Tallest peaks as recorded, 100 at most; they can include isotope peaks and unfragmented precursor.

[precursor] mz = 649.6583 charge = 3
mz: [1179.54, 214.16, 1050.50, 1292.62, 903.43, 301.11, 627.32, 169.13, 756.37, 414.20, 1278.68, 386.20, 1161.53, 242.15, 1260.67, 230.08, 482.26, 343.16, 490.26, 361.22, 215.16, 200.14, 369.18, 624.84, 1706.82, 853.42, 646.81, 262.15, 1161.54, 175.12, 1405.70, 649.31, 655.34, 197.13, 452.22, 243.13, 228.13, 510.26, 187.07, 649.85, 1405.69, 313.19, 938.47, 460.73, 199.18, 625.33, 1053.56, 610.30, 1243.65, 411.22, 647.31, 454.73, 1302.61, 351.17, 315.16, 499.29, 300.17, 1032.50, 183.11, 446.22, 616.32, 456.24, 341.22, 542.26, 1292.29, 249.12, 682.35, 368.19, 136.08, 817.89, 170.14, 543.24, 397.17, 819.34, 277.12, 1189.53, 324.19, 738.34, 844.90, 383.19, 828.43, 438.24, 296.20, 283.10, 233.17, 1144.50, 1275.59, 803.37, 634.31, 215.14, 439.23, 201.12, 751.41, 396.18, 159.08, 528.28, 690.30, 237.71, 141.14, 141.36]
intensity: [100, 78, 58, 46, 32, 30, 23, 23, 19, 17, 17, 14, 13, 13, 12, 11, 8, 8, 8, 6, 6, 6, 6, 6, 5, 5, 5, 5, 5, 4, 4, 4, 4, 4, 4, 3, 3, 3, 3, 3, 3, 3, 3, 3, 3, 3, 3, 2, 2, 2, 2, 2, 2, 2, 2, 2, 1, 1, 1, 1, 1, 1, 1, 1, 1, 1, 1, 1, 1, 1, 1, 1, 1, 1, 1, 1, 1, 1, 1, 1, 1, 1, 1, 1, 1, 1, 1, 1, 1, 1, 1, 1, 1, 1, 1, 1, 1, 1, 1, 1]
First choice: [+57.0215]-AIADNLIEFFEHEVSR 70% or another sequence or form 30%
Fragment matches: 175.12 [y1]; 262.15 [y2]; 361.22 [y3]; 490.26 [y4]; 627.32 [y5]; 756.37 [y6]; 903.43 [y7]; 452.22 [y7++]; 1050.50 [y8]; 1179.54 [y9]; 1292.62 [y10]; 646.81 [y10++]; 1405.70 [y11]; 817.89 [y13++]; 853.42 [y14++]; 242.15 [b2]; 313.19 [b3]; 542.26 [b5]; 655.34 [b6]; 610.30 [y5-NH3]; 738.34 [y6-H2O]; 1032.50 [y8-H2O]; 1161.54 [y9-H2O]; 1275.59 [y10-NH3]; 844.90 [y14-NH3++]; 214.16 [a2]; 159.08 [int. AD-CO]; 187.07 [int. AD]; 200.14 [int. NL-CO]; 215.14 [int. IE-CO]; 228.13 [int. NL]; 230.08 [int. DN]; 243.13 [int. IE]; 249.12 [int. EF-CO]; 277.12 [int. EF]; 301.11 [int. ADN]; 341.22 [int. NLI]; 343.16 [int. DNL]; 414.20 [int. IADN]; 456.24 [int. DNLI]; 215.16 [a2 M+1]

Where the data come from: Source organism: Verticillium dahliae JR2. Experimental condition: strain: JR2; material: mycelium; medium: potato dextrose medium; time: 72 h growth; extract: GFP-Trap affinity pull-down. Peptides were produced with trypsin as the protease. The mass spectrometer used for acquisition was Q Exactive HF. These are deconvoluted peaks, so an ion of higher charge, the precursor included, can appear at its 1+ m/z.